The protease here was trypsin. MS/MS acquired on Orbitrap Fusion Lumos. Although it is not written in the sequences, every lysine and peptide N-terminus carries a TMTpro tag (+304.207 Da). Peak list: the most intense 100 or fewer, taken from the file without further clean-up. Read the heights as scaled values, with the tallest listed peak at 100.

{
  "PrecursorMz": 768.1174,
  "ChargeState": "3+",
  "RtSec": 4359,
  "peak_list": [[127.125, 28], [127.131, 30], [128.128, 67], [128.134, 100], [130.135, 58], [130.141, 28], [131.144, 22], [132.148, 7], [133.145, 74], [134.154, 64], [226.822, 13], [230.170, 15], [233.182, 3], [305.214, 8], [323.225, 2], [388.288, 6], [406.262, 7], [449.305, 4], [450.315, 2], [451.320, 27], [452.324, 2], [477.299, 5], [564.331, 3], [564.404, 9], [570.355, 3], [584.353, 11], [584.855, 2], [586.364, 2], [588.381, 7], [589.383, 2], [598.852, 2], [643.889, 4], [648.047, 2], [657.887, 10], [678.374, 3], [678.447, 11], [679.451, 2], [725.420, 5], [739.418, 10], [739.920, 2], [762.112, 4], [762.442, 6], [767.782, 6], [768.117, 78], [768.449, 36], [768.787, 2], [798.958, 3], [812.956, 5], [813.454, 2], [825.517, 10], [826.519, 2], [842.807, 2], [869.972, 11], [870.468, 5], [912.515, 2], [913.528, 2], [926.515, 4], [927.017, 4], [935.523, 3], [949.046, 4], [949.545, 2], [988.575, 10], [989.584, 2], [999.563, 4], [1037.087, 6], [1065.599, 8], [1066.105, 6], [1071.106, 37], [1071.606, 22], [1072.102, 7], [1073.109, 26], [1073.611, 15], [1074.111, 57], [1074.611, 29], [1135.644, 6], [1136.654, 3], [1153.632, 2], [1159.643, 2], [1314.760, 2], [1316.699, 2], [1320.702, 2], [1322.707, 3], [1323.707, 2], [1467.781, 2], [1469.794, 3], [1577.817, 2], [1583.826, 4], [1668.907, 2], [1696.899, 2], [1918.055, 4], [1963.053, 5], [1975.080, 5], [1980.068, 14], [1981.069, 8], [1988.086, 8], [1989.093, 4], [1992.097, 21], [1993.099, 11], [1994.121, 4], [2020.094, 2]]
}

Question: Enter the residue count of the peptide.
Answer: It has 12 residues.

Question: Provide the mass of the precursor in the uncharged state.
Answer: 2301.330 Da, which is the difference m/z − 1.00728 multiplied by 3.

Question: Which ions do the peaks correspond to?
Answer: 451.320 (y1), 564.404 (y2), 678.447 (y3), 825.517 (y4), 988.575 (y5), 1135.644 (y6), 913.528 (y10^2), 949.046 (y11^2), 406.262 (b1), 477.299 (b2), 564.331 (b3), 678.374 (b4), 584.353 (b6^2), 1314.760 (b7), 657.887 (b7^2), 739.418 (b8^2), 812.956 (b9^2), 869.972 (b10^2), 926.515 (b11^2), 449.305 (a2), 762.112 (precursor-H2O^3), 762.442 (precursor-NH3^3), 768.117 (precursor^3), 305.214 (tag ion), 127.125 (reporter ion), 127.131 (reporter ion), 128.128 (reporter ion), 128.134 (reporter ion), 130.135 (reporter ion), 130.141 (reporter ion), 131.144 (reporter ion), 132.148 (reporter ion), 133.145 (reporter ion), 134.154 (reporter ion), 452.324 (y1 isotope), 584.855 (b6^2 isotope), 679.451 (y3 isotope), 739.920 (b8^2 isotope), 768.449 (precursor^3 isotope), 768.787 (precursor^3 2nd isotope), 813.454 (b9^2 isotope), 826.519 (y4 isotope), 870.468 (b10^2 isotope), 927.017 (b11^2 isotope), 949.545 (y11^2 isotope), 989.584 (y5 isotope), 1136.654 (y6 isotope)

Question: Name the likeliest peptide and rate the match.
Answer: TASNGKFYFNLK, 99%